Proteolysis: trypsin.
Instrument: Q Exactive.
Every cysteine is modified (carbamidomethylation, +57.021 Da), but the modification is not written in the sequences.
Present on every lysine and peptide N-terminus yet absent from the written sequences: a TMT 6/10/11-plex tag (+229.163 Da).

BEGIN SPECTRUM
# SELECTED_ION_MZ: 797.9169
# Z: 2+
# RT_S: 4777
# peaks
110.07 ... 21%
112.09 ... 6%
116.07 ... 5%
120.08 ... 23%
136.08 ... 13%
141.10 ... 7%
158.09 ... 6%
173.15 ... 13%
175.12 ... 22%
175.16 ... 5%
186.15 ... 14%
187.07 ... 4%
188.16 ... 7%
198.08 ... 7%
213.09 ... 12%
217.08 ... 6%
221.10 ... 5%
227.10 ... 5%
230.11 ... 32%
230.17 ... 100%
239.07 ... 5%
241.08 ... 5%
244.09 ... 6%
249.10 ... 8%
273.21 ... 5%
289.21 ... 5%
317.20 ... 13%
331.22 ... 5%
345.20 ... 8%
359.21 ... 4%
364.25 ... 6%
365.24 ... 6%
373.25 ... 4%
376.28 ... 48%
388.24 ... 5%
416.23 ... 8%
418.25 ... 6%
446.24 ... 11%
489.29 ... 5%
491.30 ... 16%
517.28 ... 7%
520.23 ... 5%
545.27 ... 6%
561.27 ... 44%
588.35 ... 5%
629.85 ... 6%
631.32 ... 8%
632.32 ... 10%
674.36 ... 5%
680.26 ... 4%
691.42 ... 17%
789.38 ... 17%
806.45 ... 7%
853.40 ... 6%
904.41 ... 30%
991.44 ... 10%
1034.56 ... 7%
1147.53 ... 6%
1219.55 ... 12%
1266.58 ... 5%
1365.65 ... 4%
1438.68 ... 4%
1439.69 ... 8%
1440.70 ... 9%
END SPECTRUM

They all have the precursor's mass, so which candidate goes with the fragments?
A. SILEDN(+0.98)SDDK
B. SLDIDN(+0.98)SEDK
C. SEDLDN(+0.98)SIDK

C, which is SEDLDN(+0.98)SIDK. Count the b and y ions that match: 4 for A, 4 for B and 13 for C.

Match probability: 0.99
Ions assigned: 230.17 tag ion | 289.21 a(1)+ | 317.20 b(1)+ | 376.28 y(1)+ | 418.25 a(2)+ | 446.24 b(2)+ | 491.30 y(2)+ | 561.27 b(3)+ | 674.36 b(4)+ | 691.42 y(4)+ | 789.38 b(5)+ | 806.45 y(5)+ | 904.41 b(6)+ | 991.44 b(7)+ | 1034.56 y(7)+ | 1219.55 b(9)+